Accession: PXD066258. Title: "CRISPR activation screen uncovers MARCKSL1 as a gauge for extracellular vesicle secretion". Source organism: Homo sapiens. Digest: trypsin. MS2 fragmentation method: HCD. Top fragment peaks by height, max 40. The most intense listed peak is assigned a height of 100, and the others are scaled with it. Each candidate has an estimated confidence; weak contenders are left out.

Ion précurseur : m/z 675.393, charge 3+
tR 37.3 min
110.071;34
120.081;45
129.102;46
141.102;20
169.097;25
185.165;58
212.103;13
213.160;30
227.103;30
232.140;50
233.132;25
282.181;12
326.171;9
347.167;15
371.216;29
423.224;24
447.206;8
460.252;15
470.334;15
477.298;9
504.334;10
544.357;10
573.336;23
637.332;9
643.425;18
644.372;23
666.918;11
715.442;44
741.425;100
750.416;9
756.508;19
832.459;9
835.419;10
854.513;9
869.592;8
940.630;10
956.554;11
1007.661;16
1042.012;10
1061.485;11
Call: LGEDLNKWQALLVQIRK - 90%
Observed mass: 2023.157 Da
Order taken from the database: L1-Q9, Q14-K17
Peak annotations: 129.102 = y1-H2O, 544.357 = y4, 643.425 = y5, 756.508 = y6, 869.592 = y7, 940.630 = y8